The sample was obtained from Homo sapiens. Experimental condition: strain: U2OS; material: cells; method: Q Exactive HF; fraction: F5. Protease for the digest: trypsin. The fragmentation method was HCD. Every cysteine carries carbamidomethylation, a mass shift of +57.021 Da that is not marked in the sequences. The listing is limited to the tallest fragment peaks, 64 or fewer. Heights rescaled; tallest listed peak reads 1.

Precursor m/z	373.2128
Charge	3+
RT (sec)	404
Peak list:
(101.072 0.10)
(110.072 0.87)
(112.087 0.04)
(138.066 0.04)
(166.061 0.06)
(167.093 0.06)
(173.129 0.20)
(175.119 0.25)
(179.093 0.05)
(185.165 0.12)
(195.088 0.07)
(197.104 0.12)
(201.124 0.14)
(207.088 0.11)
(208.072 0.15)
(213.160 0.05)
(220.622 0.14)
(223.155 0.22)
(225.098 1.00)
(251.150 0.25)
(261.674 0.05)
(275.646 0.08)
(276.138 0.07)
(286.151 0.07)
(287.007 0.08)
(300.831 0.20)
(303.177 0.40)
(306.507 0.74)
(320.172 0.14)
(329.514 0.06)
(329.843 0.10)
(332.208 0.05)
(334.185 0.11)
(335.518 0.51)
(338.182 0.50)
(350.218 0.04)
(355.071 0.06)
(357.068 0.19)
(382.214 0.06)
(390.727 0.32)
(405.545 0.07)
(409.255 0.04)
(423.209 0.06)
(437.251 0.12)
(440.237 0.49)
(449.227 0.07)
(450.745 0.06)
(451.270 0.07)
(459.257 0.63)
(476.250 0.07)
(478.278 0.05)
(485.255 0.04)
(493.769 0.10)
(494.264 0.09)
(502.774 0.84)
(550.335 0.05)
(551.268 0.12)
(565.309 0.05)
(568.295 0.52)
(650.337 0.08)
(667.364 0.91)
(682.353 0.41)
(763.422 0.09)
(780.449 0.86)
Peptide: ISHLVQHQR (99%)
Modified residues: none
Precursor mass error: +1.2 ppm
Intensity explained: 85%
Measured neutral mass: 1116.617 Da
Residues the ladder does not order: none
Marked peaks:
y1: 175.119
y2: 303.177
y3: 440.237
y3 2+: 220.622
y4: 568.295
y5: 667.364
y5 2+: 334.185
y6: 780.449
y6 2+: 390.727
y7 2+: 459.257
y7 3+: 306.507
y8 2+: 502.774
y8 3+: 335.518
b2: 201.124
b3: 338.182
b4: 451.270
b5: 550.335
y2-NH3: 286.151
y3-NH3: 423.209
y4-NH3: 551.268
y4-NH3 2+: 276.138
y5-NH3: 650.337
y6-NH3: 763.422
y6-NH3 2+: 382.214
y7-NH3 2+: 450.745
y8-H2O 2+: 493.769
y8-NH3 2+: 494.264
b3-H2O: 320.172
a2: 173.129
int LV-CO: 185.165
int SH-CO: 197.104
int SH-H2O: 207.088
int LV: 213.160
int HL-CO: 223.155
int SH: 225.098
int HL: 251.150
int HLV: 350.218
int SHLV: 437.251
int HLVQ: 478.278
imm. Q: 101.072
imm. H: 110.072
imm. R-NH3: 112.087